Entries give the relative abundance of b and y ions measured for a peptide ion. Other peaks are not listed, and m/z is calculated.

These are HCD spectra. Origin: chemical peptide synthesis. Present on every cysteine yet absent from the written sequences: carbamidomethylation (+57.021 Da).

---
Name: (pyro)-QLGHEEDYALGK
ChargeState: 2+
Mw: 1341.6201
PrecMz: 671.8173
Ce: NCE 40
mz: [147.113,204.134,225.123,317.218,388.255,419.204,531.249,548.246,551.319,666.346,677.289,792.316,795.388,924.431,955.379,1026.416]
int: [26,85,3,25,8,59,2,44,5,2,27,100,3,4,40,21]
ion: ["y(1)","y(2)","b(2)","y(3)","y(4)","b(4)","y(9) 2+","b(5)","y(5)","y(6)","b(6)","b(7)","y(7)","y(8)","b(8)","b(9)"]

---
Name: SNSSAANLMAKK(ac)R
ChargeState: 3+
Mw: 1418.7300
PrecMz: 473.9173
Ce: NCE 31
mz: [175.119,202.082,289.114,338.202,345.224,394.744,451.766,473.319,487.284,522.803,544.357,566.319,609.835,675.397,788.481,902.524,973.561]
int: [22,61,4,6,23,21,38,31,59,98,87,60,72,100,32,37,17]
ion: ["y(1)","b(2)","b(3)","y(5) 2+","y(2)","y(6) 2+","y(7) 2+","y(3)","y(8) 2+","y(9) 2+","y(4)","y(10) 2+","y(11) 2+","y(5)","y(6)","y(7)","y(8)"]

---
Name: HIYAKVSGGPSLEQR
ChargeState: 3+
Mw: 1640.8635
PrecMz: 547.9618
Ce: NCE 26
mz: [251.150,303.178,356.711,365.198,485.251,579.317,613.346,614.836,632.336,670.354,696.367,729.389,752.910,786.410,843.432,930.464,1029.532]
int: [44,19,12,19,6,6,12,12,6,12,100,19,31,12,25,38,12]
ion: ["b(2)","y(2)","b(6) 2+","y(6) 2+","b(4)","y(11) 2+","b(5)","y(12) 2+","y(5)","b(13) 2+","y(13) 2+","y(6)","y(14) 2+","y(7)","y(8)","y(9)","y(10)"]

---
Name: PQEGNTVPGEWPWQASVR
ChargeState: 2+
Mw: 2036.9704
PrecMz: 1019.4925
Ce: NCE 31
mz: [175.119,226.119,355.161,361.219,412.183,432.257,526.226,560.315,627.273,656.825,726.342,746.394,843.447,1029.526,1158.569,1215.591,1312.643,1411.712,1512.759,1683.824,1812.866]
int: [3,15,13,2,6,4,6,2,5,2,6,2,17,13,2,4,100,7,4,2,1]
ion: ["y(1)","b(2)","b(3)","y(3)","b(4)","y(4)","b(5)","y(5)","b(6)","y(11) 2+","b(7)","y(6)","y(7)","y(8)","y(9)","y(10)","y(11)","y(12)","y(13)","y(15)","y(16)"]

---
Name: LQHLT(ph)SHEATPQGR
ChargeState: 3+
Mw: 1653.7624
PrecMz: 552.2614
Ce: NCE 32
mz: [175.119,229.130,232.140,242.150,360.199,379.209,448.223,449.203,457.252,491.739,513.724,549.242,558.299,629.337,638.788,707.317,758.379,895.438,982.470]
int: [7,20,6,38,4,28,16,14,100,18,15,6,51,95,6,53,77,9,19]
ion: ["y(1)","y(4) 2+","y(2)","b(2)","y(3)","b(3)","y(8) 2+","b(7) 2+","y(4)","y(9) 2+","b(8) 2+","b(9) 2+","y(5)","y(6)","y(11) 2+","y(12) 2+","y(7)","y(8)","y(9)"]

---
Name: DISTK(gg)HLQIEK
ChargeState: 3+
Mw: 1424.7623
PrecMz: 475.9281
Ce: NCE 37
mz: [147.113,229.118,259.153,276.155,316.150,330.172,384.224,389.239,505.293,517.298,555.817,575.814,599.333,630.382,767.441,1009.579]
int: [100,41,10,82,3,3,13,57,34,51,19,3,61,69,96,18]
ion: ["y(1)","b(2)","y(4) 2+","y(2)","b(3)","b(5) 2+","y(6) 2+","y(3)","y(7) 2+","y(4)","y(8) 2+","b(9) 2+","y(9) 2+","y(5)","y(6)","y(7)"]

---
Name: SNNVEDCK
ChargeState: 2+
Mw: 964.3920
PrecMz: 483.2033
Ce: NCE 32
mz: [147.113,202.082,307.143,316.125,325.644,415.194,422.170,551.213,650.281,764.324]
int: [20,91,100,25,2,6,50,93,51,74]
ion: ["y(1)","b(2)","y(2)","b(3)","y(5) 2+","b(4)","y(3)","y(4)","y(5)","y(6)"]

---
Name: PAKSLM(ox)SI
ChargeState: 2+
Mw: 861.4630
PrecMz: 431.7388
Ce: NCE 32
mz: [132.102,169.097,219.134,297.192,322.675,366.169,384.224,497.308,644.344,694.380,731.376,765.417]
int: [55,33,100,35,8,12,24,18,24,27,18,51]
ion: ["y(1)","b(2)","y(2)","b(3)","b(6) 2+","y(3)","b(4)","b(5)","b(6)","y(6)","b(7)","y(7)"]